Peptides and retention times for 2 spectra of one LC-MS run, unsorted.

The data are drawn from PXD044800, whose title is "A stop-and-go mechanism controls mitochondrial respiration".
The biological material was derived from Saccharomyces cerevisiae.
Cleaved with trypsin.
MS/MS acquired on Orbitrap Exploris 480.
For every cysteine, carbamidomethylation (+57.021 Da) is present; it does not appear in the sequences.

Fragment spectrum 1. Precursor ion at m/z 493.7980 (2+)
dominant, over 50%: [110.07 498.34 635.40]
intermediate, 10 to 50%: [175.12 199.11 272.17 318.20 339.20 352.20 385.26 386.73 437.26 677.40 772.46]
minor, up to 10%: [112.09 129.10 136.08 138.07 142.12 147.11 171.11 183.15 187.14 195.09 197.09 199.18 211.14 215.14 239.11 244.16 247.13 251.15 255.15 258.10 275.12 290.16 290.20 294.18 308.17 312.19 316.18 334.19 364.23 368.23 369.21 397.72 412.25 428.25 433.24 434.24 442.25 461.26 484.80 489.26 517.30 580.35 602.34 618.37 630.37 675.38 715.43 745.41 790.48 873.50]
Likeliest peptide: LTHHLLPR
Reliability: confident
Also possible: none in contention
Identified fragments: 635.40 is y5, 110.07 is Imm-H, 498.34 is y4, 386.73 is y6^2, 318.20 is y5^2, 772.46 is y6, 437.26 is y7^2, 385.26 is y3, 272.17 is y2, 352.20 is b3, 175.12 is y1, 334.19 is b3-18, 275.12 is internal HH, 255.15 is y2-17, 239.11 is internal TH, 187.14 is a2, 461.26 is a4, 873.50 is y7, 489.26 is b4, 251.15 is internal HL, 602.34 is b5, 183.15 is internal LP-28, 618.37 is y5-17, 364.23 is internal HLL, 215.14 is b2, 715.43 is b6, 211.14 is internal LP, 247.13 is internal HH-28, 428.25 is y7-18^2, 484.80 is precursor-18^2, 368.23 is y3-17, 112.09 is Imm-R-17
RT: 57.3 min

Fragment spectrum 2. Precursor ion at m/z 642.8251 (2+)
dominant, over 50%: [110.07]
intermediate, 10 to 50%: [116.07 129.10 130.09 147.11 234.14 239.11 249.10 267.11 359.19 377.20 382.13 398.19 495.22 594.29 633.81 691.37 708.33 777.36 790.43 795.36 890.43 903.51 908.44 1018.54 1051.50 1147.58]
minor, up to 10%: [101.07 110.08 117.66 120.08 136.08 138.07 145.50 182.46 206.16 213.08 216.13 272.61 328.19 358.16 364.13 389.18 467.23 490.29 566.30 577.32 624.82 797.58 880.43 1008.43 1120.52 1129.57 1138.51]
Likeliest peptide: HEDLVNSIE[Methyl]SK
Reliability: fairly confident
Also possible: none in contention
Identified fragments: 110.07 is Imm-H, 1018.54 is y9, 267.11 is b2, 234.14 is y2, 1147.58 is y10, 795.36 is b7, 777.36 is b7-18, 890.43 is b8-18, 495.22 is b4, 908.44 is b8, 594.29 is b5, 147.11 is y1, 377.20 is y3, 239.11 is a2, 691.37 is y6, 359.19 is y3-18, 708.33 is b6, 129.10 is y1-18, 382.13 is b3, 398.19 is b7^2, 903.51 is y8, 1051.50 is b9, 633.81 is precursor-18^2, 790.43 is y7, 249.10 is b2-18, 130.09 is y1-17, 577.32 is y5, 389.18 is b7-18^2, 364.13 is b3-18, 467.23 is a4, 216.13 is y2-18, 490.29 is y4, 1129.57 is y10-18, 1120.52 is b10-18
RT: 81.4 min